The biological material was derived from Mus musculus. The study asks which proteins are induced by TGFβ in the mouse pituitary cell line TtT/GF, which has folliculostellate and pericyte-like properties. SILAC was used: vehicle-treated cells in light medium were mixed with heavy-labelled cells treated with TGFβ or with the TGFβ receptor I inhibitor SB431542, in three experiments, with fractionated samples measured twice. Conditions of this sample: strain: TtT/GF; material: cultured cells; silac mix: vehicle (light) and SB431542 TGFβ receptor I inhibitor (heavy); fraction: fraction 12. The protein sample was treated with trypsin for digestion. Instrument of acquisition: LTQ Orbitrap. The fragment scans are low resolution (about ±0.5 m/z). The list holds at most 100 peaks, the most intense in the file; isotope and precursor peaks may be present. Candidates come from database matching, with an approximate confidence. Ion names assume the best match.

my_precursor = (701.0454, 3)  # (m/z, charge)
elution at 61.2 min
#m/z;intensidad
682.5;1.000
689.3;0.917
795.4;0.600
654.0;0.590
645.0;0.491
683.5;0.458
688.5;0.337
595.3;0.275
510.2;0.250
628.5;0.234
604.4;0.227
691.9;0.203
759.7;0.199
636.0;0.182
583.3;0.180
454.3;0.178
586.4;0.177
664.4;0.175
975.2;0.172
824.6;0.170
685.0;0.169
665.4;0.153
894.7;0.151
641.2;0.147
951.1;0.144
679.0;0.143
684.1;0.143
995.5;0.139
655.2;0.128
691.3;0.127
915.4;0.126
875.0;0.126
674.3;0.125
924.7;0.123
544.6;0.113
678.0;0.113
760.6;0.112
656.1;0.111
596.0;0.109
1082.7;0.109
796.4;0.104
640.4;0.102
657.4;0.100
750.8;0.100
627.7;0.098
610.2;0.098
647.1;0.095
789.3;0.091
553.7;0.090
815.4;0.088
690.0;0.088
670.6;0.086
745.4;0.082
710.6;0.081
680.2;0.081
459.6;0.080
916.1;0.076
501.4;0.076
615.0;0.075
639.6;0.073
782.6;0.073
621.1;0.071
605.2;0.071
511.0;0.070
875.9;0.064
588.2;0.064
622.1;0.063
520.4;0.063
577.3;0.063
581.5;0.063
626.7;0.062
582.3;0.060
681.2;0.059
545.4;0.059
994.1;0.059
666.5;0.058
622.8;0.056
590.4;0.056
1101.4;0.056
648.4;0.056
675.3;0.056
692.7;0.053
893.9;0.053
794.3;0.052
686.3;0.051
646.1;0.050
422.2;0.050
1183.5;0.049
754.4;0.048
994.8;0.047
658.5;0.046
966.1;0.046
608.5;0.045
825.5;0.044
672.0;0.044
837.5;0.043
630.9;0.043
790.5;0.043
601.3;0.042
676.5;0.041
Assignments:
y4: 454.3
y5 +E: 583.3
y6 +V: 682.5
y7 +L: 795.4
y8 +V: 894.7
y9 +T: 995.5
y10 +S: 1082.7
y18 2+: 951.1
b8: 789.3
b10 2+ +ET: 510.2
b11 2+ +S: 553.7
b12 2+ +T: 604.4
b13 2+ +V: 654.0
b14 2+ +L: 710.6
b16 2+ +VE: 824.6
b17 2+ +T: 875.0
b18 2+ +V: 924.7
b19 2+ +T: 975.2
y6-H2O: 664.4
b13-H2O 2+: 645.0
y6 iso1: 683.5
b8 iso1: 790.5
y7 iso1: 796.4
Putative peptide: LSGGHSLHETSTVLVETVTK[Label:13C(6)] (confidence 99%)
PTMs: a heavy SILAC label on K20
Chemical formula: C84[13C]6H151N25O32
Explained intensity: 42%
Bonds covered: 12 of 19
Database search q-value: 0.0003
Protein match: Filamin-C (Flnc, Q8VHX6)
Order taken from the database: L1-S2, G3-H8, E9-T10